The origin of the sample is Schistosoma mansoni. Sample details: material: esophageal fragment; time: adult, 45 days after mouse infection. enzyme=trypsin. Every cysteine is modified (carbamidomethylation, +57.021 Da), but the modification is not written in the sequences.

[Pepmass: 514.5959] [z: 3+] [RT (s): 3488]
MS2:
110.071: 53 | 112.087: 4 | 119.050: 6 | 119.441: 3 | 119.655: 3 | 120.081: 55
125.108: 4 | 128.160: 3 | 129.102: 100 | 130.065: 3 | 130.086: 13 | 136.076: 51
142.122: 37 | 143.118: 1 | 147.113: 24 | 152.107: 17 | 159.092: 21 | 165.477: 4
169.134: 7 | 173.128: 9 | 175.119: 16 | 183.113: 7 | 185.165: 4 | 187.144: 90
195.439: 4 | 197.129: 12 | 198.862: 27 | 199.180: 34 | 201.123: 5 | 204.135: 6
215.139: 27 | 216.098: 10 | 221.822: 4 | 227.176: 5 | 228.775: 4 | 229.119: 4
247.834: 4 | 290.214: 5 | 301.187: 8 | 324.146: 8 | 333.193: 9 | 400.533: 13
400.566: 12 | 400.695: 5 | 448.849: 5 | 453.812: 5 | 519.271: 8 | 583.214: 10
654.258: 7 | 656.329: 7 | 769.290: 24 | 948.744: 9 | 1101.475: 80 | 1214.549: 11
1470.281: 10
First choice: LTLIDDSQHWWK (very high, 99%)
Intensity explained: 50%
Source protein: Putative dreadlocks/dock (G4VBX5)
Protein positions: 32-43
Organism: Schistosoma mansoni
Residues the ladder does not order: L1-T2, D5-Q8
Fragment ions: imm. H 110.07 | y1-18 129.10 | y1-17 130.09 | y1 147.11 | imm. W 159.09 | a2 187.14 | b2-18 197.13 | b2 215.14 | y2 333.19 | y3 519.27 | y4 656.33 | y8 1101.48 | y9 1214.55